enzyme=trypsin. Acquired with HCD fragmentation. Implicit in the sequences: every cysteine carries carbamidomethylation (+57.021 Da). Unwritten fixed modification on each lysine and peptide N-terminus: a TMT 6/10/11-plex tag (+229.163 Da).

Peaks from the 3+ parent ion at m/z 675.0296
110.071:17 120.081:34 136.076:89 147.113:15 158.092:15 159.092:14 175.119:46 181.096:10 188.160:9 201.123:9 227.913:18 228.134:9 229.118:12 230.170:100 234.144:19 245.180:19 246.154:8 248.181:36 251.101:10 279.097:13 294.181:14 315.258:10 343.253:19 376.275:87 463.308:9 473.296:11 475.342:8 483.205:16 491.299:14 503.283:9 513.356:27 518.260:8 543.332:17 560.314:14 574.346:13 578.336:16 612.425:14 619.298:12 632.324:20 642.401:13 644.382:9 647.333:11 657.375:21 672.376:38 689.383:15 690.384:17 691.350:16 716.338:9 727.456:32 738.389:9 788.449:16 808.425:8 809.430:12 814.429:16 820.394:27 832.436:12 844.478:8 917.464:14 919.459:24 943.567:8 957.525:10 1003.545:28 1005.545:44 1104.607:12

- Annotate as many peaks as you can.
  136.076 = imm Y, 158.092 = y1-NH3, 175.119 = y1, 230.170 = cleaved tag, 246.154 = y2, 315.258 = a1, 343.253 = b1, 513.356 = b3, 560.314 = y5, 612.425 = b4, 691.350 = y6, 727.456 = b5, 820.394 = y7, 919.459 = y8, 1005.545 = b7, 1104.607 = b8

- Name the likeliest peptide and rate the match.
  LGLVDYDVVEMSNLAR (confidence 0.99)

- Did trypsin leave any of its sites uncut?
  None.

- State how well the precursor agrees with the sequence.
  The theoretical m/z is 675.0292, which gives an error of +0.5 ppm.